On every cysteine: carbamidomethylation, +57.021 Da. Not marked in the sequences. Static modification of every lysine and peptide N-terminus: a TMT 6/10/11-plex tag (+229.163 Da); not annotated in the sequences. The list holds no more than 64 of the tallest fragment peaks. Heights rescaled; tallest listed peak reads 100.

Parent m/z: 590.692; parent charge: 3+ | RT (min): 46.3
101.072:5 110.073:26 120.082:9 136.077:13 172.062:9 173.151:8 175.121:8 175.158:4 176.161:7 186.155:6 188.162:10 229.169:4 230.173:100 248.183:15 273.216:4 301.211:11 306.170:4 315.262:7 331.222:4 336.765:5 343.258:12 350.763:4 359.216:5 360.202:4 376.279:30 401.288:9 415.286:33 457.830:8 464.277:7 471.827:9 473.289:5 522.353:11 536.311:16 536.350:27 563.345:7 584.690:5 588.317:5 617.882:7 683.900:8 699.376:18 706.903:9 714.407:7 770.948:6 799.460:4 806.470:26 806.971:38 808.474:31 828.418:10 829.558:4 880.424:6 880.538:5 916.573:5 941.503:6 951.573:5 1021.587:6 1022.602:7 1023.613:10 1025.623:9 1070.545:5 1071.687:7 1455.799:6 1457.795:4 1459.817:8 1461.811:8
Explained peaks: y1 +K = 376.279; y2 +C = 536.311; y3 +Y = 699.376; y4 +E = 828.418; y5 +L = 941.503; y6 +E = 1070.545; y7(2+) +K = 714.407; b1 +L = 343.258; b2(2+) +K = 350.763; b3 +E = 829.558; b3(2+) = 415.286; b4(2+) +L = 471.827; b5 +E = 1071.687; b5(2+) = 536.350; b6(2+) +Y = 617.882; a1 = 315.262; precursor-18(3+) = 584.690; immonium Y = 136.077; whole tag = 230.173
Top hit: LKELEYCK 99%
PTMs: only the fixed ones; Share of listed intensity explained: 44%; Measured neutral mass: 1769.054 Da

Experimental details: The sample: organism: Mus musculus; material: skin; treatment: vehicle (propylene glycol, ethanol, water); time: 1 week; fraction: 4. The peptides come from proteins digested with trypsin. Recorded with HCD fragmentation (instrument: Q Exactive).